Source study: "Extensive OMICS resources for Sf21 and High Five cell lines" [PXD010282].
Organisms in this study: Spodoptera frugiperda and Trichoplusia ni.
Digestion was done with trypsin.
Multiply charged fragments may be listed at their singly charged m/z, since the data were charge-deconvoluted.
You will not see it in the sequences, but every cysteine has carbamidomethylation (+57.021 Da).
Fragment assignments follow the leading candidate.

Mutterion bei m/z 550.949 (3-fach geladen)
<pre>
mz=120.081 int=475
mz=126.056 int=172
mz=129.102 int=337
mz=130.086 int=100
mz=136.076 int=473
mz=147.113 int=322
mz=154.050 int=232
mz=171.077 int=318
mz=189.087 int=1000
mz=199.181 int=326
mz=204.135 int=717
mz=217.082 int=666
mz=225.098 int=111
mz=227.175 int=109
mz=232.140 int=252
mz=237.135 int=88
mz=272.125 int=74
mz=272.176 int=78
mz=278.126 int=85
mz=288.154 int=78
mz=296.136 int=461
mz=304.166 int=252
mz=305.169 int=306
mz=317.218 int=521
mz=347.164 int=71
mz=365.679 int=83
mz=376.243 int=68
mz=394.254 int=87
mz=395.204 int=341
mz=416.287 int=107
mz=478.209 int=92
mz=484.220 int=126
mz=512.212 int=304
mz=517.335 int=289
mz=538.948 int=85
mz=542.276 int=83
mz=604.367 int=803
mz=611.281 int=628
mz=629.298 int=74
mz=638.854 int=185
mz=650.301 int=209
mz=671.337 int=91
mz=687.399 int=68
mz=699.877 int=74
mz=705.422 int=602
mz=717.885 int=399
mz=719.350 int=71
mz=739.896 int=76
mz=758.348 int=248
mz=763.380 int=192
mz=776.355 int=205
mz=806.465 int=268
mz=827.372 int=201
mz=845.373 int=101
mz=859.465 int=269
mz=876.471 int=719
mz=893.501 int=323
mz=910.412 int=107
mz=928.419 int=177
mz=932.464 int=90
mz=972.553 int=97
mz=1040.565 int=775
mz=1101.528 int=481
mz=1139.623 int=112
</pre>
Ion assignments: y1 +K = 147.113 | y2 +G = 204.135 | y3 +I = 317.218 | y4 +V = 416.287 | y5 +T = 517.335 | y6 +S = 604.367 | y7 +T = 705.422 | y8 +T = 806.465 | y9 +S = 893.501 | y10 +F = 1040.565 | y11 +V = 1139.623 | y12 2+ +H = 638.854 | y14 2+ +AS = 717.885 | b2 +SE = 217.082 | b5 +ASH = 512.212 | b6 +V = 611.281 | b7 +F = 758.348 | b8 +S = 845.373 | y1-H2O = 129.102 | y1-NH3 = 130.086 | y7-H2O = 687.399 | y9-NH3 = 876.471 | b8-H2O = 827.372 | b9-H2O = 928.419 | a2 = 189.087 | internal-SH = 225.098 | internal-HV = 237.135 | internal-ASH-H2O = 278.126 | internal-STV = 288.154 | internal-ASH = 296.136 | internal-ASHV = 395.204 | imm F = 120.081
Possible sequences:
#1 SEASHVFSTTSTVIGK 99%
PTMs: none | Bonds covered: 13 of 15 | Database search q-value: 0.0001